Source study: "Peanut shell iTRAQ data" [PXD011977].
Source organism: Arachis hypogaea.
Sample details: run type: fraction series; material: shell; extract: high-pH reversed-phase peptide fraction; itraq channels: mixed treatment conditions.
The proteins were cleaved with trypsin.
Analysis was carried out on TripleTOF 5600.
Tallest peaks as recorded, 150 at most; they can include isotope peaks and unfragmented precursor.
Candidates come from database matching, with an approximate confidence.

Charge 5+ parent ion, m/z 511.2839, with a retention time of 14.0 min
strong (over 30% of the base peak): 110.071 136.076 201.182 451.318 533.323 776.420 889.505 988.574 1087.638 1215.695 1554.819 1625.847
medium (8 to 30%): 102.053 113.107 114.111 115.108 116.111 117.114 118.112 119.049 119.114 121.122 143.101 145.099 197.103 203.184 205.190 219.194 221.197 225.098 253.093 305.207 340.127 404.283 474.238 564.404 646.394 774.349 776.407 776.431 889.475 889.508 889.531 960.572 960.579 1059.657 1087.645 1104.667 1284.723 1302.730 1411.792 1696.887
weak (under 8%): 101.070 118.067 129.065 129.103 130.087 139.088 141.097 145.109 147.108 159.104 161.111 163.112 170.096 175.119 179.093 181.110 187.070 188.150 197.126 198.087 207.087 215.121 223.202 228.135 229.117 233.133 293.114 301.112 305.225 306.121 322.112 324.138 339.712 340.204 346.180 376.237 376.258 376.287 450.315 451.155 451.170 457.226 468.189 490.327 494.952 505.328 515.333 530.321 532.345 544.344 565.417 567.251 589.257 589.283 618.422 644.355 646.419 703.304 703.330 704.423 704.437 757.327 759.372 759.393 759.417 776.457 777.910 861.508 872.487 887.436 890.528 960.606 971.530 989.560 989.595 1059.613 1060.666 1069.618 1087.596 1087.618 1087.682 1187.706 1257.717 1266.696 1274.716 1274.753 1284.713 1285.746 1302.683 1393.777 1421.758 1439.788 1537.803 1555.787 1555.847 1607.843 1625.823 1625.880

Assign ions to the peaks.
y_1 +K[iTRAQ8plex] (451.318), y_2 +I (564.404), b_2 +[iTRAQ8plex]-AR (532.345), b_4 +ED (776.420), b_5 +L (889.505), b_6 +V (988.574), b_7 +V (1087.638), b_8 +Q (1215.695), b_9 +S (1302.730), b_10 +H (1439.788), b_11 +D (1554.819), b_11++ (777.910), b_12 +A (1625.847), b_13 +A (1696.887), b_4-NH3 (759.393), b_5-NH3 (872.487), b_7-H2O (1069.618), b_9-H2O (1284.723), b_11-NH3 (1537.803), b_12-H2O (1607.843), a_5 (861.508), a_6 (960.579), a_8 (1187.706), a_10 (1411.792), int(DA) (187.070), int(SH-CO) (197.103), int(SH-H2O) (207.087), int(SH) (225.098), int(VQ) (228.135), int(DL) (229.117), int(HD) (253.093), int(YE) (293.114), int(SHD-H2O) (322.112), int(SHD) (340.127), int(EDLV) (457.226), imm. Q (101.070), imm. E (102.053), imm. H (110.071), imm. Y (136.076), tag reporter (113.107), tag reporter (114.111), tag reporter (115.108), tag reporter (116.111), tag reporter (117.114), tag reporter (118.112), tag reporter (119.114), tag reporter (121.122)

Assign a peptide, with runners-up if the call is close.
[iTRAQ8plex]-AREDLVVQSHDAAYEIK[iTRAQ8plex]
Certainty: 99%
Probably co-isolated: [iTRAQ8plex]-VEIIANDQGNR (3+, m/z 511.61): y_1 (175.119), y_3 (346.180), y_4 (474.238), b_2 (533.323), y_7 (774.349), y_8 (887.436)